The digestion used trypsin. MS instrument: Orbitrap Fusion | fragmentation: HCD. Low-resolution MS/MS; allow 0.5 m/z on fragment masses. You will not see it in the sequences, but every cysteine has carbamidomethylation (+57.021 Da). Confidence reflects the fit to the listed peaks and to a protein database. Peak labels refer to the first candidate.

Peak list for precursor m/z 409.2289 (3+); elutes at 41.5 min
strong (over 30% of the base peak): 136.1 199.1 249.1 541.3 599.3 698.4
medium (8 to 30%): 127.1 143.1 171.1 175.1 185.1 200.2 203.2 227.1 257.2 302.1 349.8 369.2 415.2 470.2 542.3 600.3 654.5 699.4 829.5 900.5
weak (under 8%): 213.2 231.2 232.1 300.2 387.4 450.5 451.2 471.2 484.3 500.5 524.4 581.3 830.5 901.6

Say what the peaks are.
* 175.1 = y1+
* 232.1 = y2+
* 369.2 = y3+
* 185.1 = y3++
* 470.2 = y4+
* 599.3 = y5+
* 300.2 = y5++
* 698.4 = y6+
* 349.8 = y6++
* 829.5 = y7+
* 415.2 = y7++
* 900.5 = y8+
* 451.2 = y8++
* 500.5 = y9++
* 227.1 = b2+
* 581.3 = y5-H2O+
* 199.1 = a2+
* 471.2 = y4+ isotope
* 600.3 = y5+ isotope
* 699.4 = y6+ isotope
* 830.5 = y7+ isotope
* 901.6 = y8+ isotope

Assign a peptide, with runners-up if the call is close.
{"LLVAMVETHGR": 0.99}

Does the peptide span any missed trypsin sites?
No missed cleavages.

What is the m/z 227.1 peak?
m/z 227.1 is assigned as b2+, that is, the first 2 residues (LL), charge 1+.

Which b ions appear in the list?
b2.